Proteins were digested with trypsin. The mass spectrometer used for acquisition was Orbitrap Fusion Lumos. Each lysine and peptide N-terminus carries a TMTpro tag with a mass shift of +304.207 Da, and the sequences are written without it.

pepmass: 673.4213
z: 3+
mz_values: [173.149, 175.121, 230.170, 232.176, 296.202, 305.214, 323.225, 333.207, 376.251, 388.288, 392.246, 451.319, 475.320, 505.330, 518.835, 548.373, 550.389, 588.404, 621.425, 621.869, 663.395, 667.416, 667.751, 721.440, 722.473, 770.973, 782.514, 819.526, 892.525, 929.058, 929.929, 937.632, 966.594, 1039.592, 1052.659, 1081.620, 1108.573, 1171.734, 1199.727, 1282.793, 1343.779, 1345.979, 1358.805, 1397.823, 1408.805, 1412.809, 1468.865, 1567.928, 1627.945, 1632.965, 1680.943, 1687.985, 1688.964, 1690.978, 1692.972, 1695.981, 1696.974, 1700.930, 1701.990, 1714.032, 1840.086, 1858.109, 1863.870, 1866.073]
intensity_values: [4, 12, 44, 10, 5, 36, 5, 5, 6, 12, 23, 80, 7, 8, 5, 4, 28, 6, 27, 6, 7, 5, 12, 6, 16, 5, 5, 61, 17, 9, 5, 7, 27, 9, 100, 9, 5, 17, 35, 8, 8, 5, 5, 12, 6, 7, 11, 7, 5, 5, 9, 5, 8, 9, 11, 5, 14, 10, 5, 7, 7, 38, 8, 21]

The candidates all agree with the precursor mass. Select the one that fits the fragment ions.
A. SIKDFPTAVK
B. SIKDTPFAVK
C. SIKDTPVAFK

A = SIKDFPTAVK. Looking at matched b and y ions, we get 15 for A, 12 for B and 8 for C.

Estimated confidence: 0.99
Identified fragments:
305.214	whole tag
392.246	b1
451.319	y1
505.330	b2
550.389	y2
621.425	y3
667.416	p-18^3
667.751	p-17^3
722.473	y4
819.526	y5
937.632	b3
966.594	y6
1052.659	b4
1081.620	y7
1171.734	a5
1199.727	b5
1397.823	b7
1468.865	b8
1567.928	b9